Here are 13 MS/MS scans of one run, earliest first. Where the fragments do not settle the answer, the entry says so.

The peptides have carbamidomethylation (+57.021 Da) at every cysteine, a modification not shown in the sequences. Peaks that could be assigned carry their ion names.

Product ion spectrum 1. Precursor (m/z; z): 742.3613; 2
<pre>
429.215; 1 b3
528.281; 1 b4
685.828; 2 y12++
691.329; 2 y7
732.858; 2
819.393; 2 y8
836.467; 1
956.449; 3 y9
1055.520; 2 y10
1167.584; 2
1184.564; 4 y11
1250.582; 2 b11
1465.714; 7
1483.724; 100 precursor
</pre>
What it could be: {"IWEVHQGEGVDSK": "90%"}
Modified residues: none; Formula: C65H98N18O22; Explained intensity: 91%

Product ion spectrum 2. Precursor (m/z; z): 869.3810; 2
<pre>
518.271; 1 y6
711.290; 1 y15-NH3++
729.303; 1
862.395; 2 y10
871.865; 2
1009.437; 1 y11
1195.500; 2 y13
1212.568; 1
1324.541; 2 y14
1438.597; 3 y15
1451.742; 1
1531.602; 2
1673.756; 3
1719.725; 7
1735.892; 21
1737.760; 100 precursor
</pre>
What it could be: {"WLNEGEM(+15.99)ASADGSGAAR": "90%"}
Modified residues: oxidation on M7; Formula: C70H108N22O28S; Explained intensity: 74%

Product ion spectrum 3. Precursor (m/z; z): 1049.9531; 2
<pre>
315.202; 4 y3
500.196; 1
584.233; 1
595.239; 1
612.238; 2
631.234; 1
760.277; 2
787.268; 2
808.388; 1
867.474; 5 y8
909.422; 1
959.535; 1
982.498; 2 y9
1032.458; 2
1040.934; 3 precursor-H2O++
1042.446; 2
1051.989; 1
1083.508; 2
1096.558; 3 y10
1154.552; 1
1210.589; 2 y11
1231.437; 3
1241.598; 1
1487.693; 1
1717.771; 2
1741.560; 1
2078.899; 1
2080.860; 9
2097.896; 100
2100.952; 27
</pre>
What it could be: {"TYDTM(+15.99)CTNNDPNNNLPAK": "90%"}
Modified residues: oxidation on M5; Formula: C84H131N25O34S2; Explained intensity: 10%

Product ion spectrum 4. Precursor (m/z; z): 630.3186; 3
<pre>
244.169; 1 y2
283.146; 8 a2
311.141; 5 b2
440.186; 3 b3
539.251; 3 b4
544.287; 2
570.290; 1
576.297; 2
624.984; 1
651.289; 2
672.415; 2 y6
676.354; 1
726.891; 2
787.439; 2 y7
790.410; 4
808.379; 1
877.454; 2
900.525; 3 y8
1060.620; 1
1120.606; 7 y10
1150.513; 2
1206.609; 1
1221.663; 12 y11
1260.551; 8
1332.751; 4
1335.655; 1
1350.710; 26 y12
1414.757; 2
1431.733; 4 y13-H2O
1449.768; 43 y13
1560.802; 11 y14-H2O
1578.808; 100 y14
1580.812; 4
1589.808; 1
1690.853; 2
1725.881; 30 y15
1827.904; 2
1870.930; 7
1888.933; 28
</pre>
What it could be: {"YFEVETGYLDKDGKPK": "99%"}
Modified residues: none; Formula: C87H129N19O28; Explained intensity: 76%

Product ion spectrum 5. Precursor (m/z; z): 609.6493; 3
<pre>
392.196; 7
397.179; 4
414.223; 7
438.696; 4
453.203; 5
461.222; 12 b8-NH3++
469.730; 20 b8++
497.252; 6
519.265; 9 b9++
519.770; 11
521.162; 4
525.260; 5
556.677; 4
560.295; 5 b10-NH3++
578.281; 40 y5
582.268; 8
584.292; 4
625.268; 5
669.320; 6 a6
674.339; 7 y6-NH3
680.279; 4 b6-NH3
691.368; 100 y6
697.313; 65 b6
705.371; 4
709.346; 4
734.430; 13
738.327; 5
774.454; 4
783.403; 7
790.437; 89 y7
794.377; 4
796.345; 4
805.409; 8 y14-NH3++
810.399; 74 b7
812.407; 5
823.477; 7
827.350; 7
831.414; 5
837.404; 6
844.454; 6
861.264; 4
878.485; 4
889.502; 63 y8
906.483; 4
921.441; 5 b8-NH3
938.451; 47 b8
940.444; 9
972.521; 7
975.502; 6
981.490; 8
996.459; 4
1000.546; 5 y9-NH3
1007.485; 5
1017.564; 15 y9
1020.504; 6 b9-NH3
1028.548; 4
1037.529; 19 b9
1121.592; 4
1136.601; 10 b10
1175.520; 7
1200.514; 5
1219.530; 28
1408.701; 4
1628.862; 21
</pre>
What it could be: {"TVMHNNIQVVLSNTEK": "90%"}
Modified residues: none; Formula: C77H131N23O26S; Explained intensity: 69%

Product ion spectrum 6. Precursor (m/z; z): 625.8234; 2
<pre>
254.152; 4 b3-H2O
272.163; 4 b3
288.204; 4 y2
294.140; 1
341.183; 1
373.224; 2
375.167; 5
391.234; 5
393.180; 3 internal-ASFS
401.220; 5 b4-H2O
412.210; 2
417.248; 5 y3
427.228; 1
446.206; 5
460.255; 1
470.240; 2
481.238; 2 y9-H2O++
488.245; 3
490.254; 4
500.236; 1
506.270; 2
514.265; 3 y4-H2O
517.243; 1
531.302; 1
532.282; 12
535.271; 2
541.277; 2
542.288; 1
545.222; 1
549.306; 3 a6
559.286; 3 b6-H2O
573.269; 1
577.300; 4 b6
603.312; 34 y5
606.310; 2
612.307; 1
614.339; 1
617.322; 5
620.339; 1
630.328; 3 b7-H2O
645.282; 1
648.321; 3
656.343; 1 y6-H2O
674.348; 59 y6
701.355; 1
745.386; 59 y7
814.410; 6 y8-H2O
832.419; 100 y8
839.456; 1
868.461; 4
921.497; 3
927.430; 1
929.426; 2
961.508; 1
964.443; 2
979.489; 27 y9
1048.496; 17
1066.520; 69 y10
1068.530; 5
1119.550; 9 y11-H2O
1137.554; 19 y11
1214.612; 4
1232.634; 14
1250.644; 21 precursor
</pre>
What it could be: {"LASFSAAADELR": "99%"}
Modified residues: none; Formula: C54H87N15O19; Explained intensity: 77%

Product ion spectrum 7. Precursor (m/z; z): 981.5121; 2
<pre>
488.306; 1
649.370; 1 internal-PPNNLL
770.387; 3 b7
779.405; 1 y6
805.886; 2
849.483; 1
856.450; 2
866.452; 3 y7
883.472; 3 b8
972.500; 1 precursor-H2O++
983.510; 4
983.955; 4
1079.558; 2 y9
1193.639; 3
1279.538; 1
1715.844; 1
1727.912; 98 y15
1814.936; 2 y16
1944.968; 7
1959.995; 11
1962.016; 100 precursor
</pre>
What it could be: {"FSPPNNLLVNSQYNNIK": "90%"}
Modified residues: none; Formula: C88H136N24O27; Explained intensity: 85%

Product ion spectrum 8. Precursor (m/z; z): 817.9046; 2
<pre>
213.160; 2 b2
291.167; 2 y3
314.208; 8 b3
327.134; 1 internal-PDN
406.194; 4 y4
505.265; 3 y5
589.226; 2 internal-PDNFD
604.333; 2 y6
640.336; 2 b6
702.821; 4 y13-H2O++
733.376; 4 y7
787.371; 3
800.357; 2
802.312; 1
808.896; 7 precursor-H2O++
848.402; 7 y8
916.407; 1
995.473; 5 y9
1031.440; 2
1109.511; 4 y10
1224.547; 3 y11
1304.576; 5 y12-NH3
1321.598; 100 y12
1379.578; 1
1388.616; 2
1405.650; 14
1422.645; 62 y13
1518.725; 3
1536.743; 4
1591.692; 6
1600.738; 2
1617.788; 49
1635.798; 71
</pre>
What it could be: {"VLTPDNFDEVVDGSK": "99%"}
Modified residues: none; Formula: C71H111N17O27; Explained intensity: 58%

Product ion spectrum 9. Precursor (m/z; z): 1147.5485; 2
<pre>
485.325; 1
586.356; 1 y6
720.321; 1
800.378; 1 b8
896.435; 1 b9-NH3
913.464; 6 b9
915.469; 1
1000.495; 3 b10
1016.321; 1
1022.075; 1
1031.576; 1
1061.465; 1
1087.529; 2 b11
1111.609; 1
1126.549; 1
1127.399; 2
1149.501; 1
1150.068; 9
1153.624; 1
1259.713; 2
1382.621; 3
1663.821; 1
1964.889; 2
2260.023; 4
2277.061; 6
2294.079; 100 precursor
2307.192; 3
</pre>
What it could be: {"AVSALDENISSFDDEDTPAAVK": "60%"}

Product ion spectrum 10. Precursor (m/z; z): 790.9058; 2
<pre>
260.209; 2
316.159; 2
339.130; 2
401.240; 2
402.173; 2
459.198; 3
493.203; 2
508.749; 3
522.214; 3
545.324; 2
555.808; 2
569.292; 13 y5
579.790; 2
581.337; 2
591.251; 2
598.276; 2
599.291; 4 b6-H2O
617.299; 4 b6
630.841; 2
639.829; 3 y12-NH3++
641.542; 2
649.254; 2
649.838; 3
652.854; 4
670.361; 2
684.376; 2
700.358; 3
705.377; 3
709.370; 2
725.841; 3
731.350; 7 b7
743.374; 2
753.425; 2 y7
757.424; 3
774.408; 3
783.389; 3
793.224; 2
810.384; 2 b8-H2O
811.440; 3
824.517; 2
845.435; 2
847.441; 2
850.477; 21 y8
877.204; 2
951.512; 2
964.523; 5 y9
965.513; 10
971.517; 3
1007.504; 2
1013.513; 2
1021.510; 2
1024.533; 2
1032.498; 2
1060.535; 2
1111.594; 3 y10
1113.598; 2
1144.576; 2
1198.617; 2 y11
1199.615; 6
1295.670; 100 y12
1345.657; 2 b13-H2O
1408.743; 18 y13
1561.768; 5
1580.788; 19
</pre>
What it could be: {"GDLPSFNPAIYTSAK": "99%"}
Modified residues: none; Formula: C72H109N17O23; Explained intensity: 58%

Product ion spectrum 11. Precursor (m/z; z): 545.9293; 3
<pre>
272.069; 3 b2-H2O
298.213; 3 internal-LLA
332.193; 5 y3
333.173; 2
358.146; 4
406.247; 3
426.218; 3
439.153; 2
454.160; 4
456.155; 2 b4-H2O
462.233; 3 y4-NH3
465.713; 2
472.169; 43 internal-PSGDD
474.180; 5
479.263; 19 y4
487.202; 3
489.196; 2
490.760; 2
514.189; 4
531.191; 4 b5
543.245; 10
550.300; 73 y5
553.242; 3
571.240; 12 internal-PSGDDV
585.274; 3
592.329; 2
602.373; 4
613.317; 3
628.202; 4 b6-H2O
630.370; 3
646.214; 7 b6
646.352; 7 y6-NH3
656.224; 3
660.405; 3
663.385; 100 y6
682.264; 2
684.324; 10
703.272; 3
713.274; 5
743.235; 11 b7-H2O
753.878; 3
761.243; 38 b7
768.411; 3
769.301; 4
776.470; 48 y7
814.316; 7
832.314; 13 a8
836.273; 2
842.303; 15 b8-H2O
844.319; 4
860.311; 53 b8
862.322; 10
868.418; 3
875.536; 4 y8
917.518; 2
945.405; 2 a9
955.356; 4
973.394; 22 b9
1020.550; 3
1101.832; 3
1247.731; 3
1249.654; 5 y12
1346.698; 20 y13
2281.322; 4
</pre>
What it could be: {"ECPSGDDVLLAFGQK": "99%"}
Modified residues: only the fixed ones; Formula: C70H110N18O25S; Explained intensity: 78%

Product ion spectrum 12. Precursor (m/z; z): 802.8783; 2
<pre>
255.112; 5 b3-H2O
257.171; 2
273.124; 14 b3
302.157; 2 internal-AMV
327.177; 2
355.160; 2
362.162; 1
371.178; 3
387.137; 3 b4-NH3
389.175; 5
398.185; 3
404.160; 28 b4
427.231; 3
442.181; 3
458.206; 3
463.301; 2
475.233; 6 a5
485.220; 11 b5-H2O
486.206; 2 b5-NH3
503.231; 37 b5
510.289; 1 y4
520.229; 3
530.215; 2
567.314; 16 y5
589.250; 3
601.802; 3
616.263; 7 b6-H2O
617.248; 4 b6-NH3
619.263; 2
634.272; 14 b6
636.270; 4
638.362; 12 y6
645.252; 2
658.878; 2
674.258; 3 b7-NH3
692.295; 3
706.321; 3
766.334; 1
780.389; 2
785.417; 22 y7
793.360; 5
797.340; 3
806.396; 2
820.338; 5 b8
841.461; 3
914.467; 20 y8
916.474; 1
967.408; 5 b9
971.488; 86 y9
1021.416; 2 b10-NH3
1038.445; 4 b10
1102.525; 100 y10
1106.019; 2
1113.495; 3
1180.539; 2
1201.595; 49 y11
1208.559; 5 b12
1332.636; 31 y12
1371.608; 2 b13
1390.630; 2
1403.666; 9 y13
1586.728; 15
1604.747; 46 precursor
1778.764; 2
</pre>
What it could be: {"NSAMVMGEFAGLYSK": "99%"}
Modified residues: none; Formula: C70H109N17O22S2; Explained intensity: 85%

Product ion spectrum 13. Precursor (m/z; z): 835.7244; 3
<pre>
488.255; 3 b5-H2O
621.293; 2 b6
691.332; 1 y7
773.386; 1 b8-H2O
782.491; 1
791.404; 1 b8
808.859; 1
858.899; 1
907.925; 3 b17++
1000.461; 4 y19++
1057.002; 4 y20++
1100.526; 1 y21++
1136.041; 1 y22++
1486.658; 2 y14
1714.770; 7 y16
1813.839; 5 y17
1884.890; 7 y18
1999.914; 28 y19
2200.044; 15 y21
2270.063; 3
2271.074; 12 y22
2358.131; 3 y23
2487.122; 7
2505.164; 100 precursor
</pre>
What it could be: {"FSASIDAVVEQIHAACDGVGTDDK": "90%"}
Modified residues: only the fixed ones; Formula: C105H165N29O40S; Explained intensity: 94%

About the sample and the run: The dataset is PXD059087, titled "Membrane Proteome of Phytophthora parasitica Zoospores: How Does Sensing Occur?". The sample originates from Phytophthora nicotianae. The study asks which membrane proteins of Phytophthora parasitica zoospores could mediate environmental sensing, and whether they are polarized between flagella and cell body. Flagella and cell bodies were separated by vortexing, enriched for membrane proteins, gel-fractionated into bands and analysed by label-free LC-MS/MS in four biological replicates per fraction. Experimental condition: material: zoospore flagella membrane fraction; time: zoospore stage; medium: V8 liquid medium, then 2% water agar for 7 days, zoospores released in water; extract: membrane-enriched (Mem-PER), SDS-PAGE gel band in-gel tryptic digest. The protease here was trypsin. Spectra from timsTOF Pro.